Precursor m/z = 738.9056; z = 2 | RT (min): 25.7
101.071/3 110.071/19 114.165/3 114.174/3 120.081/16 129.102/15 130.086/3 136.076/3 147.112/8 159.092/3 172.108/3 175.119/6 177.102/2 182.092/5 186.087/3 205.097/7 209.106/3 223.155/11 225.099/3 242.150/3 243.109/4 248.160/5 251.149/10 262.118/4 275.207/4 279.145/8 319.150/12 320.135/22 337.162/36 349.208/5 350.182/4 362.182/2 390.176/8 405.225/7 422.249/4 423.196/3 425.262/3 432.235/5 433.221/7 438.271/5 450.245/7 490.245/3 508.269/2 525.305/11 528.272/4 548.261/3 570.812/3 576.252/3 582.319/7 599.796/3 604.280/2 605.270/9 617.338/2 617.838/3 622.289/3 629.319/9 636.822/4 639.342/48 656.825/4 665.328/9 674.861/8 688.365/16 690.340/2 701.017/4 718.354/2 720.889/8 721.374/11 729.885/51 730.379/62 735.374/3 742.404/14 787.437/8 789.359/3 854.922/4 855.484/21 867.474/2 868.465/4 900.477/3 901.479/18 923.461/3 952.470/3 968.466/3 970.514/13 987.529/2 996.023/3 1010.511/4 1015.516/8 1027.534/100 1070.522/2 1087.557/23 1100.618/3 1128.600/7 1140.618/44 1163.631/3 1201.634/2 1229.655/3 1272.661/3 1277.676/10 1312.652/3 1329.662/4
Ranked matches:
1. SGVPREELFLTTK, 0.90
PTMs: none
Formula: C66H109N17O21
Mass error: -1.2 ppm
Matched intensity: 16%
Backbone bonds with an ion: 6 of 12
Organism: Akkermansia muciniphila
Observed mass: 1475.797 Da
Order taken from the database: S1-V3, P4-L8
Fragment ions: immonium F 120.081, y1-H2O 129.102, y1-NH3 130.086, y1 147.112, y2 248.160, y3 349.208, b9^2 508.269, y10^2 617.338, y10^2 isotope 617.838, p-NH3^2 730.379, b8 868.465, a9 987.529, b9 1015.516, b10 1128.600, b11 1229.655
Looks chimeric with: QAHIGDIITCHIR [z=2] - y1 175.119, b3 337.162, y3 425.262, b4 450.245, y4 528.272, b6 622.289, y5 629.319, b7 735.374, y6 742.404, y7 855.484, y8 970.514, y9 1027.534, y10 1140.618, y11 1277.676

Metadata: Sampled organism(s): Akkermansia muciniphila ATCC BAA-835. The sample: strain: MucT (ATCC BAA-835); material: cells; medium: basal medium; treatment: vehicle control; time: 21 h. Proteolytic enzyme: trypsin. The measurements used Orbitrap Exploris 480 as the mass spectrometer and HCD for fragmentation.